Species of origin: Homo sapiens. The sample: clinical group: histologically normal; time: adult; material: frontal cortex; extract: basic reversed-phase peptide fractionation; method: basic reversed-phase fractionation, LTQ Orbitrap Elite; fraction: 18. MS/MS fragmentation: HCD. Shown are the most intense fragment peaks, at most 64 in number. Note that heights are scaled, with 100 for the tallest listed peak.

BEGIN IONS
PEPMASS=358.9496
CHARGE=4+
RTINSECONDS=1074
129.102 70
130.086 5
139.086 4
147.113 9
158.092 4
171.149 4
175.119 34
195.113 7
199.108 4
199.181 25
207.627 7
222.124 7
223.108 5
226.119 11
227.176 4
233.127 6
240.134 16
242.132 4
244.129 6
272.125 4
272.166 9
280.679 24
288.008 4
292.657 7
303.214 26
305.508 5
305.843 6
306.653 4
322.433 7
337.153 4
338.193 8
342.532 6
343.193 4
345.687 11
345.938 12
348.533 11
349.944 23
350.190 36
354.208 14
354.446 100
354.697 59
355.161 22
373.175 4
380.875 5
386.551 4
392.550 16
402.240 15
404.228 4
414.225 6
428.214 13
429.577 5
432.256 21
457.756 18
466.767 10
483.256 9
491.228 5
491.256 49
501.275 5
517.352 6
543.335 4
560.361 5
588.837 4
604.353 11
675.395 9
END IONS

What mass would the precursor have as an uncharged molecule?
Result 1431.769 Da; calc: (m/z − 1.00728) × 4.

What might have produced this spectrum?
{"EKDKEKDKERK": "99%"}

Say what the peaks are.
147.113,y1
303.214,y2
432.256,y3
280.679,y4^2
338.193,y5^2
402.240,y6^2
354.208,y8^3
392.550,y9^3
373.175,b3
129.102,y1-H2O
130.086,y1-NH3
207.627,y3-H2O^2
272.166,y4-NH3^2
457.756,y7-H2O^2
240.134,b2-H2O
355.161,b3-H2O
483.256,b4-H2O
242.132,b4-H2O^2
306.653,b5-H2O^2
428.214,b7-H2O^2
354.446,precursor-H2O^4
244.129,int(KD)
354.697,precursor-H2O^4 13C

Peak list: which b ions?
b3.

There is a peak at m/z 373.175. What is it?
Assignment for m/z 373.175: b3, i.e. the first 3 residues (EKD), charge 1+.

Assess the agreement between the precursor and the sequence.
The theoretical m/z is 358.9493, which gives an error of +0.8 ppm.

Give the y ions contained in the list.
y1, y2, y3, y4, y5, y6, y8 and y9.